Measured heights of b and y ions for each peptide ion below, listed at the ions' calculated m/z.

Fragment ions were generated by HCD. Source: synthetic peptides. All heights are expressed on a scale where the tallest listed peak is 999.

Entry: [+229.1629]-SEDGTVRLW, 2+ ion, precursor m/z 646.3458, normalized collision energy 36
205.097	190	y1
317.202	80	b1
318.181	100	y2
446.245	150	b2
474.282	70	y3
487.759	539	b7^2+
488.248	140	y8^2+
544.301	50	b8^2+
561.272	679	b3
573.351	40	y4
618.293	110	b4
719.341	609	b5
731.420	999	y6
818.409	240	b6
846.447	170	y7
975.489	120	y8

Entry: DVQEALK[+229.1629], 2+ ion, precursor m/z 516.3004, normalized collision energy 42
215.103	200	b2
343.161	100	b3
376.276	999	y1
472.204	40	b4
489.360	569	y2
560.397	480	y3
689.440	300	y4
817.498	50	y5

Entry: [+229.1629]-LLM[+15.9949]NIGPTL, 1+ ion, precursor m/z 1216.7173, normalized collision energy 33
233.150	15	y2
330.202	166	y3
343.254	757	b1
387.224	136	y4
456.338	969	b2
500.308	45	y5
603.374	409	b3
614.351	45	y6
717.417	999	b4
761.386	30	y7
830.501	772	b5
874.470	15	y8
887.522	454	b6
984.575	15	b7
1085.623	106	b8

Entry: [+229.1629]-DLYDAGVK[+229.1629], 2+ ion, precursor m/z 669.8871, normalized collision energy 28
345.197	350	b1
376.276	300	y1
458.281	240	b2
475.344	60	y2
532.366	210	y3
603.403	999	y4
621.345	180	b3
718.430	260	y5
736.371	939	b4
807.409	90	b5
864.430	80	b6
881.493	220	y6
963.498	190	b7
994.577	190	y7

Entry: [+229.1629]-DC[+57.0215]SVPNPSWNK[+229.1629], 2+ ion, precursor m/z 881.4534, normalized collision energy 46
345.197	819	b1
376.276	280	y1
490.319	280	y2
505.228	899	b2
592.260	999	b3
676.398	130	y3
691.328	270	b4
763.430	80	y4
788.381	30	b5
860.483	170	y5
902.424	70	b6
1071.578	20	y7

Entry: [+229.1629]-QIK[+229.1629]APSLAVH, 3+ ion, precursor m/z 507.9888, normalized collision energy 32
156.077	579	y1
255.145	80	y2
326.182	20	y3
358.229	20	b1
414.789	20	b3^2+
450.308	70	b4^2+
542.350	120	b6^2+
598.892	300	b7^2+
634.411	999	b8^2+
683.945	500	b9^2+